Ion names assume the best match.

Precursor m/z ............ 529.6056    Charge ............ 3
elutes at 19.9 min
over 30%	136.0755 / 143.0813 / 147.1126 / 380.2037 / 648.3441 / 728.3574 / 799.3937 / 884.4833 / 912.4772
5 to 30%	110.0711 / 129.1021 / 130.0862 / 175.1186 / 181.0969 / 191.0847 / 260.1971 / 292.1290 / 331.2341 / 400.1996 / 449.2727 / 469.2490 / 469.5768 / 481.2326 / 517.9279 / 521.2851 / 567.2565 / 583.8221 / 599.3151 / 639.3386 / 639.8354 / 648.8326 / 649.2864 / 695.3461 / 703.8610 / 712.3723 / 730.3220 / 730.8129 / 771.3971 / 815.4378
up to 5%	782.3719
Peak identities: 175.12 (y1 +R) | 449.27 (y7++) | 583.82 (y10++ +GPD) | 648.34 (y11++ +E) | 712.37 (y12++ +Q) | 292.13 (b2 +YQ) | 639.34 (y11-H2O++) | 639.84 (y11-NH3++) | 703.86 (y12-NH3++) | 136.08 (immonium Y)
Match: YQEGPDAIERRPR, probability 90%
Modified residues: none; Precursor mass error: -0.7 ppm; Bond coverage: 5 of 12; Protein's organism: Mus musculus; Observed mass: 1585.795 Da

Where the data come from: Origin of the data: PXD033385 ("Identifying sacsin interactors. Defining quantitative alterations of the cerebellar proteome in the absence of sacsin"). The study covers Homo sapiens and Mus musculus. Recorded for this sample: strain: C57BL/6; material: cerebellum; genotype: wild type; extract: whole tissue lysate (8 M urea); method: Orbitrap Exploris 480. Enzyme used for proteolysis: trypsin. The spectra were recorded with HCD fragmentation.